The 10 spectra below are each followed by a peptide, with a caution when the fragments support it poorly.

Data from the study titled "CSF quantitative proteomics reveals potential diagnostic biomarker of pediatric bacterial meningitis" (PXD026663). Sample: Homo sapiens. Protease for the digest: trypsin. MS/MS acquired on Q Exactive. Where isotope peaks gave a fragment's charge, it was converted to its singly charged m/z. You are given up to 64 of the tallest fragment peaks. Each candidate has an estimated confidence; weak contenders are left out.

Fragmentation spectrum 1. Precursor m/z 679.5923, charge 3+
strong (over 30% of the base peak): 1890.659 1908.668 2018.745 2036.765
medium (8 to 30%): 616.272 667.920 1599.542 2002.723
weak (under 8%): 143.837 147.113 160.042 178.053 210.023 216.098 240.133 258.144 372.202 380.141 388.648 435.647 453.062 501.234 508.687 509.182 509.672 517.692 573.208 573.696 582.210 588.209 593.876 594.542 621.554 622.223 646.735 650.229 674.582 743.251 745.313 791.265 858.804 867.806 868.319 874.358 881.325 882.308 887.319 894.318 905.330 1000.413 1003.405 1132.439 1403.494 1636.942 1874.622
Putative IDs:
- SQREDEEEEEGENYQK + a calcium ion in place of two protons (+37.947 Da) (site open) | very likely, 90%
Neutral mass: 2035.755 Da
Ions assigned: [(147.11, "y1"), (216.10, "b2"), (258.14, "y2-17"), (372.20, "b3"), (501.23, "b4"), (508.69, "y8-18^2+"), (509.18, "y8-17^2+"), (517.69, "y8^2+"), (573.21, "y9-18^2+"), (573.70, "y9-17^2+"), (582.21, "y9^2+"), (616.27, "b5"), (646.74, "y10^2+"), (650.23, "b10^2+"), (743.25, "b12^2+"), (745.31, "b6"), (791.27, "b13-18^2+"), (874.36, "b7"), (887.32, "y7-18"), (905.33, "y7"), (1003.41, "b8"), (1132.44, "b9"), (1403.49, "y11-18"), (1599.54, "b13"), (1890.66, "b15"), (2036.77, "precursor")]

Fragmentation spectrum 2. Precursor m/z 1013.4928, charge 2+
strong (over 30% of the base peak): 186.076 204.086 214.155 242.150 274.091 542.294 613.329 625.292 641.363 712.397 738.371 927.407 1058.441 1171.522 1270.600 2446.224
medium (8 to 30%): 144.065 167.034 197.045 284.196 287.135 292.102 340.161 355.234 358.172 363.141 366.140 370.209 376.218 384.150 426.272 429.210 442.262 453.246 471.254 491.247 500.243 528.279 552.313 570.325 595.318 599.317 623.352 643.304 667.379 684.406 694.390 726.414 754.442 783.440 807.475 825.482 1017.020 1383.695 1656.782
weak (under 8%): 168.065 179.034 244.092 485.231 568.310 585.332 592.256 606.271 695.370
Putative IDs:
- (cam)-AIQDGTIVLMGTYDDGATK | likely, 70%
Neutral mass: 2024.971 Da
Ions assigned: [(214.16, "a2"), (242.15, "b2"), (244.09, "DGA internal"), (370.21, "b3"), (376.22, "y4"), (485.23, "b4"), (491.25, "y5"), (606.27, "y6"), (625.29, "b6-18"), (643.30, "b6"), (738.37, "b7-18"), (927.41, "y9"), (1058.44, "y10"), (1171.52, "y11"), (1270.60, "y12"), (1383.70, "y13"), (1656.78, "y16")]

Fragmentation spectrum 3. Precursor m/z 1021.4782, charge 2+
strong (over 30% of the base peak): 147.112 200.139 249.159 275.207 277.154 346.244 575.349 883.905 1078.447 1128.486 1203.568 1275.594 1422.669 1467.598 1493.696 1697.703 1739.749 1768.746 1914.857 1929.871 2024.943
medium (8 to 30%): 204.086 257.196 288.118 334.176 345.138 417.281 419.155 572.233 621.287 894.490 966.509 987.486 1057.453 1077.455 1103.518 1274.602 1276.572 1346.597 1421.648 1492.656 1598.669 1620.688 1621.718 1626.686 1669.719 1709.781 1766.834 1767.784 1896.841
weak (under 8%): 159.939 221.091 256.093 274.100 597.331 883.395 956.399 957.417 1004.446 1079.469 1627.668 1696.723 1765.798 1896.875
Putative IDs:
- LYGSEAFATDFQDSAAAKK with a sodium ion in place of a proton (+21.982 Da); the site is not settled | very likely, 90%
Neutral mass: 2040.942 Da
Ions assigned: [(147.11, "y1"), (249.16, "a2"), (257.20, "y2-18"), (275.21, "y2"), (277.15, "b2"), (288.12, "SEA internal"), (334.18, "b3"), (345.14, "GSEA internal"), (346.24, "y3"), (417.28, "y4"), (575.35, "y6"), (621.29, "b6"), (883.40, "y17^2+"), (987.49, "y9"), (1203.57, "y11"), (1274.60, "y12"), (1421.65, "y13"), (1467.60, "b13"), (1696.72, "b16"), (1765.80, "y17")]

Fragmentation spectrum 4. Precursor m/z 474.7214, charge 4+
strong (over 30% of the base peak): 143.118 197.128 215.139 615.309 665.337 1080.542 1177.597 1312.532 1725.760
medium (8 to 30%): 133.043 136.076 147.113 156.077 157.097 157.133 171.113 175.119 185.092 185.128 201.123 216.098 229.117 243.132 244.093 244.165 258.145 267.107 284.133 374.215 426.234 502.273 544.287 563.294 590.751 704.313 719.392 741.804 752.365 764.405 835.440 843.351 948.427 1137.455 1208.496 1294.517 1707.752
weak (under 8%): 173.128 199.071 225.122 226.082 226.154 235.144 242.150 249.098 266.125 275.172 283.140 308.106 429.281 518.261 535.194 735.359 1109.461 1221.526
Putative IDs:
- AVGDKLPEC(cam)EAVC(cam)GKPK plus a calcium ion in place of two protons (+37.947 Da), site not determined | toss-up, 40%
Neutral mass: 1894.856 Da
Ions assigned: [(133.04, "Imm-C(cam)"), (143.12, "a2"), (147.11, "y1"), (171.11, "b2"), (226.15, "y2-18"), (244.17, "y2"), (429.28, "y4"), (704.31, "y12-18^2+"), (1109.46, "a10"), (1137.46, "b10"), (1208.50, "b11"), (1294.52, "y11-18"), (1312.53, "y11"), (1707.75, "y15-18"), (1725.76, "y15")]

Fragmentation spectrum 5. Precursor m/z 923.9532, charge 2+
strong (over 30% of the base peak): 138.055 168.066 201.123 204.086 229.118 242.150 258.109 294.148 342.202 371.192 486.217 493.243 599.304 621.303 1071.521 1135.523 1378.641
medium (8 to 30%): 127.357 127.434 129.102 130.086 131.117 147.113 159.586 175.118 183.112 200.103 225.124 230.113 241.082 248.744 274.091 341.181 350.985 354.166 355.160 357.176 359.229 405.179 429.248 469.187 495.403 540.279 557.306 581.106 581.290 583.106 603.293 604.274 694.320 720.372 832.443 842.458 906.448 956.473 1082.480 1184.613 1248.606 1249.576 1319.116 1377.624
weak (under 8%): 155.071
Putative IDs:
- LDLQEINN(deam)WVQAQM(ox)K | toss-up, 55%
- LDLQEIN(deam)NWVQAQM(ox)K | toss-up, 40%
Positional isomers that this scan does not fully resolve.
Neutral mass: 1845.892 Da
Ions assigned for the first candidate: [(129.10, "y1-18"), (130.09, "y1-17"), (147.11, "y1"), (201.12, "a2"), (229.12, "b2"), (294.15, "y2"), (342.20, "b3"), (357.18, "DLQ internal"), (371.19, "LQE internal"), (405.18, "y3-17"), (429.25, "y4-64"), (486.22, "DLQE internal"), (493.24, "y4"), (557.31, "y5-64"), (581.29, "b5-18"), (599.30, "b5"), (604.27, "y5-17"), (621.30, "y5"), (720.37, "y6"), (906.45, "y7"), (1071.52, "y9-64"), (1135.52, "y9"), (1248.61, "y10")]

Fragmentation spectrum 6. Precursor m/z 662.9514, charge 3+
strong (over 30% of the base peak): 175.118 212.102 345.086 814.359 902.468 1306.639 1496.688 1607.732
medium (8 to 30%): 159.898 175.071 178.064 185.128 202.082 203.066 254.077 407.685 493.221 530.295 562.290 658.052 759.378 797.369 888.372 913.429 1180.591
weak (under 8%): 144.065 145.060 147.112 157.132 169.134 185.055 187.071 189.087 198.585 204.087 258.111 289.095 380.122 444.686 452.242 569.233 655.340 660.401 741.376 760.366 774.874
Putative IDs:
- DSC(cam)QGDSGGPLVC(cam)GDH(cam)LR | long shot, 30%
- DSC(cam)QGDSGGPLVC(cam)GD(cam)HLR | long shot, 10%
Positional isomers that this scan does not fully resolve.
Neutral mass: 1985.832 Da
Ions assigned for the first candidate: [(145.06, "SG internal"), (175.07, "a2"), (175.12, "y1"), (185.06, "b2-18"), (202.08, "SGG internal"), (203.07, "b2"), (212.10, "GGP internal"), (289.10, "C(cam)Q internal"), (345.09, "b3-18"), (407.69, "y6^2+"), (562.29, "y9^2+"), (814.36, "y6"), (913.43, "y7"), (1180.59, "y10"), (1306.64, "y12-18"), (1496.69, "y14"), (1607.73, "y15-17")]

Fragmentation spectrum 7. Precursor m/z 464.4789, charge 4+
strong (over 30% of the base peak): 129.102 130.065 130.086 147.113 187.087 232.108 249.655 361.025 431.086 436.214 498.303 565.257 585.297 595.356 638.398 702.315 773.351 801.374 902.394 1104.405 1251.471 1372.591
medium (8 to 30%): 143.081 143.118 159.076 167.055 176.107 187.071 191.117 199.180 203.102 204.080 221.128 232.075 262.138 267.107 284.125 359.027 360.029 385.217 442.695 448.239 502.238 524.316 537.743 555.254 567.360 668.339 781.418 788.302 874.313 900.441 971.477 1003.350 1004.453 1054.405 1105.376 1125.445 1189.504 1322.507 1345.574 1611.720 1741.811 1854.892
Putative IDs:
- LLRDPADASE(me)AHESSSR | toss-up, 55%
Neutral mass: 1853.886 Da
Ions assigned: [(199.18, "a2"), (249.66, "b4^2+"), (284.13, "DPA internal"), (385.22, "LRD internal"), (436.21, "y4"), (498.30, "b4"), (537.74, "y10^2+"), (565.26, "y5"), (567.36, "a5"), (595.36, "b5"), (702.32, "y6"), (773.35, "y7"), (781.42, "b7"), (1189.50, "y11"), (1741.81, "y16"), (1854.89, "precursor")]

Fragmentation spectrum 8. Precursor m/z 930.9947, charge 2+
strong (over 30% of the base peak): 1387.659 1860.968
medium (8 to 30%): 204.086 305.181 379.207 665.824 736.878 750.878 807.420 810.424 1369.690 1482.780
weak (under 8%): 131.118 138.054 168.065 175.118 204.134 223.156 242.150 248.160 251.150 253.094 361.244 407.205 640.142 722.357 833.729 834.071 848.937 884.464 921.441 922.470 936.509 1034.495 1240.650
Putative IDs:
- LQHLENE(cam)LTHDIITK | toss-up, 55%
- LQHLENELTH(cam)DIITK | long shot, 10%
Positional isomers that this scan does not fully resolve.
Neutral mass: 1859.975 Da
Ions assigned for the first candidate: [(223.16, "HL-28 internal"), (242.15, "b2"), (248.16, "y2"), (251.15, "HL internal"), (253.09, "HD internal"), (361.24, "y3"), (379.21, "b3"), (750.88, "b12^2+"), (807.42, "b13^2+"), (810.42, "y13^2+"), (848.94, "b14-18^2+"), (921.44, "b7"), (1240.65, "y10"), (1369.69, "y11"), (1387.66, "b11"), (1482.78, "y12")]

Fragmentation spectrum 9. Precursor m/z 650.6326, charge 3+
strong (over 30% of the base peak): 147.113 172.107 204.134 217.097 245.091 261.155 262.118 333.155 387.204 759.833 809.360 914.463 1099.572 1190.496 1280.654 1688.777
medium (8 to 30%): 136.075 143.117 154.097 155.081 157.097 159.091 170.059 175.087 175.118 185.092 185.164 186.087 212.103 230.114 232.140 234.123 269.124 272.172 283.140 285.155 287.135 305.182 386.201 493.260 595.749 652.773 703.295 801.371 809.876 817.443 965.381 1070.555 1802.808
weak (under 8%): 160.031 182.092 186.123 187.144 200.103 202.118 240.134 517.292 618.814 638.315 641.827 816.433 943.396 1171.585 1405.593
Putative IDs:
- FNAVLTNPQGDYDTSTGK plus a sodium ion in place of a proton (+21.982 Da), site not determined | very likely, 90%
Neutral mass: 1948.876 Da
Ions assigned: [(136.08, "Imm-Y"), (147.11, "y1"), (186.09, "NA internal"), (186.12, "y2-18"), (204.13, "y2"), (212.10, "NP internal"), (234.12, "a2"), (245.09, "b2-17"), (262.12, "b2"), (283.14, "PQG internal"), (285.16, "NAV internal"), (305.18, "y3"), (333.16, "b3"), (493.26, "y5"), (595.75, "y11^2+"), (652.77, "y12^2+"), (703.30, "y13^2+"), (759.83, "y14^2+"), (809.36, "y15^2+"), (965.38, "y9"), (1190.50, "y11"), (1405.59, "y13"), (1688.78, "y16"), (1802.81, "y17")]

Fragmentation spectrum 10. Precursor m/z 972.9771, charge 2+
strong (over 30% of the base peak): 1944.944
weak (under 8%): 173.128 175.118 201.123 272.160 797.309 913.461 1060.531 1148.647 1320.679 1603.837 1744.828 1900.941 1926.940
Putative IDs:
- SIPTC(cam)TDFEVIQFPLR, carrying a sodium ion in place of a proton (+21.982 Da) at an undetermined site | toss-up, 40%
Neutral mass: 1943.940 Da
Ions assigned: [(173.13, "a2"), (175.12, "y1"), (201.12, "b2"), (797.31, "b7"), (1148.65, "y9"), (1744.83, "y14"), (1944.94, "precursor")]